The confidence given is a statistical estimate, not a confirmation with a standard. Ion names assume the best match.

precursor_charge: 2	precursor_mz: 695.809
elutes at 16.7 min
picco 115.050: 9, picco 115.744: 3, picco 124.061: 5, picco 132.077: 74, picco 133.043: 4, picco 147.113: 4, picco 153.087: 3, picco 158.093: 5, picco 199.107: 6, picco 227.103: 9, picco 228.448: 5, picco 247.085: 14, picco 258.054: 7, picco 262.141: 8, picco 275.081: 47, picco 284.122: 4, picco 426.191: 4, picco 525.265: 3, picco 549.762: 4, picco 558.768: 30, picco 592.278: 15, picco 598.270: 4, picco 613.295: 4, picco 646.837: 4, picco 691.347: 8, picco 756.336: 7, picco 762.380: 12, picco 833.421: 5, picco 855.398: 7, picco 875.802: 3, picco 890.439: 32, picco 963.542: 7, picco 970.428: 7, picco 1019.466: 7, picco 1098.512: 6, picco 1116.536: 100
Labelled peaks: 147.113 y1 +K, 262.141 y2 +D, 592.278 y5 +C[Carbamidomethyl]AV, 691.347 y6 +V, 762.380 y7 +A, 833.421 y8 +A, 890.439 y9 +G, 1116.536 y11 +PE, 558.768 y11(2+), 275.081 b2 +NC[Carbamidomethyl], 1098.512 y11-H2O, 549.762 y11-H2O(2+), 258.054 b2-NH3, 247.085 a2, 199.107 int(PE-CO), 227.103 int(PE), 284.122 int(PEG), 525.265 int(PEGAAV), 133.043 Imm-C(cam)
Candidate: NC[Carbamidomethyl]PEGAAVC[Carbamidomethyl]AVDK (confidence 99%)
Chemical formula: C55H91N17O21S2
Calculated monoisotopic mass: 1389.6017 Da
Explained intensity: 67%
Cleavages seen: 8 of 12
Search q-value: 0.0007
Source protein: Cation-independent mannose-6-phosphate receptor (Igf2r, G3V824)
Residues whose order the peaks leave open: N1-C2, P3-E4, C9-V11

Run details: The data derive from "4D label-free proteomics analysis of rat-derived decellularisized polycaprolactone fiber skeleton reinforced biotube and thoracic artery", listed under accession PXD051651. Species: Rattus norvegicus. Sample conditions: material: decellularized polycaprolactone fiber reinforced biotube. Protease for the digest: trypsin. Recorded with HCD fragmentation (instrument: Orbitrap Fusion).